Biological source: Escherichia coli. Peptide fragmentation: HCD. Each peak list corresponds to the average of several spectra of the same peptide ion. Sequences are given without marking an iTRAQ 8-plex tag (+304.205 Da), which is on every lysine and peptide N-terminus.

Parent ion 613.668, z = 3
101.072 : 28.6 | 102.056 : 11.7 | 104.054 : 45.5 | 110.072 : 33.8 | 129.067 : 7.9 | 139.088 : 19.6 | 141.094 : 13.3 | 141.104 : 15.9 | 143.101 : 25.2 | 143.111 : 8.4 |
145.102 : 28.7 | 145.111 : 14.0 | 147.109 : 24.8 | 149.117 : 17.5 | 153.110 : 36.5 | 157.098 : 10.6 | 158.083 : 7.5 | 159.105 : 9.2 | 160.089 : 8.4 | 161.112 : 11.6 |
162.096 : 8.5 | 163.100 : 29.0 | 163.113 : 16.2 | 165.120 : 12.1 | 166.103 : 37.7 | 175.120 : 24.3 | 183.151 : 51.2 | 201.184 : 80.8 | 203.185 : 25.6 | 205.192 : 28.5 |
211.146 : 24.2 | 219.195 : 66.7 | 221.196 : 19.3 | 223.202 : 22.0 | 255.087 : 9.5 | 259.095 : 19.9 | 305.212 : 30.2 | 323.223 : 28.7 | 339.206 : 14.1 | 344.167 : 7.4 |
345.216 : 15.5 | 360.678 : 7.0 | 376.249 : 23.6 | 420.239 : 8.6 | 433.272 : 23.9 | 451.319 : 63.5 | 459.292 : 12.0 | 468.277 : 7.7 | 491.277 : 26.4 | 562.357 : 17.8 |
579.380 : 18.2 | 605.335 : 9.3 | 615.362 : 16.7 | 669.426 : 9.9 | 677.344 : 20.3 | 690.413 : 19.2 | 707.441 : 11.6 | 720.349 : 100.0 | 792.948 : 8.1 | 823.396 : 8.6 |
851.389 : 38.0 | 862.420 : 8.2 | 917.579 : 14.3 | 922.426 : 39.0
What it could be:
  ADNDMAPLQQK (99%)
Mods: only the fixed ones; Calculated monoisotopic mass: 1837.9818 Da; Explained intensity: 35%
What each peak is: 101.072: immonium Q, 104.054: immonium M, 305.212: whole tag, 339.206: internal PLQ, 376.249: b1, 451.319: y1, 459.292: y5^2+, 491.277: b2, 562.357: y2-NH3, 579.380: y2, 690.413: y3-NH3, 707.441: y3, 720.349: b4, 823.396: a5, 851.389: b5, 917.579: y5, 922.426: b6